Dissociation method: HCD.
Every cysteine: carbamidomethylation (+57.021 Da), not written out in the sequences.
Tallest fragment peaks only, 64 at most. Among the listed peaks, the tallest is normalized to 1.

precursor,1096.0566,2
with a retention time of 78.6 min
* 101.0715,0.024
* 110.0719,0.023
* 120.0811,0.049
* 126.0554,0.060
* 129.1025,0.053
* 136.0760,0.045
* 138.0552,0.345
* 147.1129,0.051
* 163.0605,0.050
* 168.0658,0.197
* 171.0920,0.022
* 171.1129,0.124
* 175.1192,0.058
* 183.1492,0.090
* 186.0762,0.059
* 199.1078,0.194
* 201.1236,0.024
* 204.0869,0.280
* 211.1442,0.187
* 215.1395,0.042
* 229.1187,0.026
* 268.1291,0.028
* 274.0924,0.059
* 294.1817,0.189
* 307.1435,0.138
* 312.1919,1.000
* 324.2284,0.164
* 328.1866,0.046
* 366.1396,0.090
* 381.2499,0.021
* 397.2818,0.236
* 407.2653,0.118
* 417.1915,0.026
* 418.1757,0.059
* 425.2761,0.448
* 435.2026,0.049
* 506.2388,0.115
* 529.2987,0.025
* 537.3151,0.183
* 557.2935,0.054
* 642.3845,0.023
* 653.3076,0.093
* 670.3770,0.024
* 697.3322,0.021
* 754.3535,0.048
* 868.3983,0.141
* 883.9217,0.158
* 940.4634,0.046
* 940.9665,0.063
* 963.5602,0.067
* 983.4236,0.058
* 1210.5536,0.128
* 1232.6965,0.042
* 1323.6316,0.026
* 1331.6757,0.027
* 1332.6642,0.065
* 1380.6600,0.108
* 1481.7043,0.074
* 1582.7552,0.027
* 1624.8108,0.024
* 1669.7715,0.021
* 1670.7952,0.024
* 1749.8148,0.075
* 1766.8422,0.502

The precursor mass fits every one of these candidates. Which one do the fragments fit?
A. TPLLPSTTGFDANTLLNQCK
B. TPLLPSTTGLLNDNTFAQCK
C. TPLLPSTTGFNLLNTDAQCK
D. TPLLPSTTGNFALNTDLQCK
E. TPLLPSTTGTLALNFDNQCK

The answer is B. Ion types: b and y; matched: 14 for A, 20 for B, 15 for C, 14 for D and 14 for E.

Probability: 0.99
Annotation: imm Q at 101.0715, imm F at 120.0811, y1-H2O at 129.1025, y1 at 147.1129, a2 at 171.1129, internal PL-CO at 183.1492, b2 at 199.1078, internal PL at 211.1442, b3-H2O at 294.1817, y2 at 307.1435, b3 at 312.1919, internal PLL at 324.2284, a4 at 397.2818, b4-H2O at 407.2653, y3-H2O at 417.1915, y3-NH3 at 418.1757, b4 at 425.2761, y3 at 435.2026, y4 at 506.2388, internal PSTTGL at 557.2935, y5 at 653.3076, y6 at 754.3535, y7 at 868.3983, y16++ at 883.9217, y17++ at 940.4634, y17++ isotope at 940.9665, b10-H2O at 963.5602, y8 at 983.4236, y10 at 1210.5536, y11 at 1323.6316, y12 at 1380.6600, y13 at 1481.7043, y14 at 1582.7552, y15 at 1669.7715, y16-NH3 at 1749.8148, y16 at 1766.8422